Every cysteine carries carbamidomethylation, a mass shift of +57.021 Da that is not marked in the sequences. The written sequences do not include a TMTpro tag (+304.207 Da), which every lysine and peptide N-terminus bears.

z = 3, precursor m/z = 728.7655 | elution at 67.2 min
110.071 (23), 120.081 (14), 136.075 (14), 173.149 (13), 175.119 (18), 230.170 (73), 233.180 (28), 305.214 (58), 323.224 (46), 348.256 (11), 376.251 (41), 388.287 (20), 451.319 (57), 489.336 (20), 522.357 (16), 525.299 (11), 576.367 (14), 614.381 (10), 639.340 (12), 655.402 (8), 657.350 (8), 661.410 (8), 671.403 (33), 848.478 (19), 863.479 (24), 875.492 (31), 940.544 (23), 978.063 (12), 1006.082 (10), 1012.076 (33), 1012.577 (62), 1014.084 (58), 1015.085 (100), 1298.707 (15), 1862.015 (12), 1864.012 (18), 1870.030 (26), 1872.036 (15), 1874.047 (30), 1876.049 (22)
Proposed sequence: ALSTGE[Methyl]KGFGYK
Assignment confidence: probable
Modifications: methylation on E6
Elemental formula: C82[13C]21H165N17[15N]6O27
Mass error: -1.2 ppm
Matched intensity: 31%
Bond coverage: 7 of 11
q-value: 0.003
Organism: Homo sapiens
Precursor neutral mass: 2183.275 Da
Fragment annotation:
110.071 23 none
120.081 14 F immonium
136.075 14 Y immonium
173.149 13 none
175.119 18 none
230.170 73 none
233.180 28 none
305.214 58 intact tag
323.224 46 none
348.256 11 a1
376.251 41 b1
388.287 20 none
451.319 57 y1
489.336 20 b2
522.357 16 none
525.299 11 none
576.367 14 b3
614.381 10 y2
639.340 12 none
655.402 8 b7^2+
657.350 8 none
661.410 8 none
671.403 33 y3
848.478 19 y10^2+
863.479 24 none
875.492 31 y5
940.544 23 none
978.063 12 none
1006.082 10 none
1012.076 33 none
1012.577 62 none
1014.084 58 none
1015.085 100 none
1298.707 15 none
1862.015 12 none
1864.012 18 none
1870.030 26 none
1872.036 15 none
1874.047 30 none
1876.049 22 none

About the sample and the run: This one is from Homo sapiens. Peptides were generated by digestion with trypsin. These are HCD spectra acquired on Orbitrap Exploris 480.